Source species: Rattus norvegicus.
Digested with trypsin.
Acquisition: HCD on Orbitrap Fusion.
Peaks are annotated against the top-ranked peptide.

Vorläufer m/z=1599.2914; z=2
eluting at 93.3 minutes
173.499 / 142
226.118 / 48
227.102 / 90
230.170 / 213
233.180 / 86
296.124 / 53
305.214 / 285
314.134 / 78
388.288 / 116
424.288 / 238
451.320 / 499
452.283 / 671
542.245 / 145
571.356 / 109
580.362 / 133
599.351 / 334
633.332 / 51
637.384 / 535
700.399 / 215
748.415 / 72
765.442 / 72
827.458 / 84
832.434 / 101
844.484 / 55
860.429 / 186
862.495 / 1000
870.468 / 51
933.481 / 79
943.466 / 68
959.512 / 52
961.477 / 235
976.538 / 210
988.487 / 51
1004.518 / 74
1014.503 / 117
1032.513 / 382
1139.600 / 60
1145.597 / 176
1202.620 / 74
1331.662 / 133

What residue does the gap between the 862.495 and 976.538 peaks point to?
It works out to 114.043, which fits asparagine (N) (residue mass 114.043).

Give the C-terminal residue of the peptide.
Lysine [K].

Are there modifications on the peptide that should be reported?
Yes, the peptide has a TMTpro tag on the N-terminus, carbamidomethylation on C4 and a TMTpro tag on K22.

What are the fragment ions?
451.320 y1+ +K(+304.21); 580.362 y2+ +E; 637.384 y3+ +G; 765.442 y4+ +Q; 862.495 y5+ +P; 976.538 y6+ +N; 1139.600 y7+ +Y; 452.283 b1+ +(+304.21)-F; 599.351 b2+ +F; 700.399 b3+ +T; 860.429 b4+ +C(+57.02); 961.477 b5+ +T; 1032.513 b6+ +A; 1145.597 b7+ +I; 1202.620 b8+ +G; 1331.662 b9+ +E; 748.415 y4-NH3+; 844.484 y5-H2O+; 959.512 y6-NH3+; 943.466 b5-H2O+; 1014.503 b6-H2O+; 424.288 a1+; 571.356 a2+; 832.434 a4+; 933.481 a5+; 1004.518 a6+; 226.118 internal-PQ; 227.102 internal-EP; 296.124 internal-PES-H2O; 314.134 internal-PES; 542.245 internal-PESID; 305.214 intact tag

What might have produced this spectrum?
(+304.21)-FFTC(+57.02)TAIGEPESIDWYNPQGEK(+304.21)
P(correct): 0.99

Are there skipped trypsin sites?
It has none.

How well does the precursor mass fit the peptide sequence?
The deviation from the calculated m/z of 1599.2909 is +0.3 ppm.